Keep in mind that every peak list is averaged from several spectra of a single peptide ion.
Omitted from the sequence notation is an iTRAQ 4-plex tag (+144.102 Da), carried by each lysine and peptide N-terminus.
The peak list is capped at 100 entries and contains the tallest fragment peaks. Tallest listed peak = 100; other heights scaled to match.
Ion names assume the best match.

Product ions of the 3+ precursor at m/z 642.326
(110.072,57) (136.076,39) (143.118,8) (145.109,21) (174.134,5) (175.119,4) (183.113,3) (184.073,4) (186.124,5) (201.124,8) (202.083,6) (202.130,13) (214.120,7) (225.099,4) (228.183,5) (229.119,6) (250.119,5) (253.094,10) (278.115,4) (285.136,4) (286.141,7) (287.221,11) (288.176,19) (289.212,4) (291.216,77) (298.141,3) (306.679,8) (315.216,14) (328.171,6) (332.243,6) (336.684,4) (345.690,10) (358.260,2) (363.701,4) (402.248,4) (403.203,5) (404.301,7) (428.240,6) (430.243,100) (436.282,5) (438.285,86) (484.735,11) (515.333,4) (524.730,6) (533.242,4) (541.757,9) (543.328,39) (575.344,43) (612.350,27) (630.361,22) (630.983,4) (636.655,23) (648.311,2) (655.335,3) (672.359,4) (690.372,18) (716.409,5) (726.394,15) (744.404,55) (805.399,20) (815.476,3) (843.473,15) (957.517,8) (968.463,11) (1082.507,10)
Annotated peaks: [(291.216, "y1 +K"), (438.285, "y2 +F"), (575.344, "y3 +H"), (288.176, "y3^2+"), (690.372, "y4 +D"), (345.690, "y4^2+"), (805.399, "y5 +D"), (403.203, "y5^2+"), (968.463, "y6 +Y"), (484.735, "y6^2+"), (1082.507, "y7 +N"), (541.757, "y7^2+"), (648.311, "y9^2+ +NV"), (202.130, "b1 +G"), (315.216, "b2 +I"), (430.243, "b3 +D"), (543.328, "b4 +L"), (630.361, "b5 +S"), (744.404, "b6 +N"), (843.473, "b7 +V"), (957.517, "b8 +N"), (672.359, "y4-H2O"), (336.684, "y4-H2O^2+"), (533.242, "y7-NH3^2+"), (612.350, "b5-H2O"), (726.394, "b6-H2O"), (174.134, "a1"), (287.221, "a2"), (402.248, "a3"), (515.333, "a4"), (716.409, "a6"), (815.476, "a7"), (636.655, "precursor-NH3^3+"), (183.113, "internal-LS-H2O"), (184.073, "internal-SN-H2O"), (186.124, "internal-NV-CO"), (201.124, "internal-LS"), (202.083, "internal-SN"), (214.120, "internal-NV"), (225.099, "internal-DH-CO"), (229.119, "internal-ID"), (250.119, "internal-NY-CO"), (253.094, "internal-DH"), (278.115, "internal-NY"), (285.136, "internal-HF"), (110.072, "imm(H)"), (136.076, "imm(Y)"), (145.109, "tag ion")]
Peptide: GIDLSNVNYDDHFK [99%]
Monoisotopic mass: 1923.9570 Da; Matched intensity: 91%; Bond coverage: 13 of 13; Order not shown by the fragments: none

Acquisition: Source species: Plasmodium falciparum. The data were collected using HCD fragmentation.